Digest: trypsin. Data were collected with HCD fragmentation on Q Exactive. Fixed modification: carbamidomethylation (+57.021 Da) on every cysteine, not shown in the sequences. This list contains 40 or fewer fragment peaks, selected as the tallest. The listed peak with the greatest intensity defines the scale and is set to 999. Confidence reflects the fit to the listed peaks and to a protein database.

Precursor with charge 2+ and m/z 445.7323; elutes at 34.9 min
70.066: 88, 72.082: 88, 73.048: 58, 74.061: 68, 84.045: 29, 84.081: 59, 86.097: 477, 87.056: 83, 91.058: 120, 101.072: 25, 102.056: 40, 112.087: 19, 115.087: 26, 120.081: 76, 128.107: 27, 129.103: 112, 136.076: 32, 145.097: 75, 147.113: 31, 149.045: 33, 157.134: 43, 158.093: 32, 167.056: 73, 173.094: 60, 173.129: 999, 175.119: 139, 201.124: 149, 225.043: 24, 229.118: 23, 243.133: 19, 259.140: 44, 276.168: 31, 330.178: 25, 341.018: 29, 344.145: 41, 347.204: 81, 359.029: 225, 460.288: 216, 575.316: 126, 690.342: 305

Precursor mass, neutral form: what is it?
That works out to 889.450 Da: (m/z − 1.00728) × 2.

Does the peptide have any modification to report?
No.

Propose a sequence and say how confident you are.
SLDDLATR
Confidence in the match: confident

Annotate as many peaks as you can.
* 173.129 = a_2
* 86.097 = imm(L/I)
* 690.342 = y_6
* 460.288 = y_4
* 201.124 = b_2
* 175.119 = y_1
* 575.316 = y_5
* 347.204 = y_3
* 145.097 = internal AT-CO
* 74.061 = imm(T)
* 173.094 = internal AT
* 259.140 = y_2-NH3
* 344.145 = internal LDD
* 158.093 = y_1-NH3
* 276.168 = y_2
* 330.178 = y_3-NH3
* 229.118 = internal LD
* 112.087 = imm(R-NH3)

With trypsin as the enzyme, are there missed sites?
No site was missed.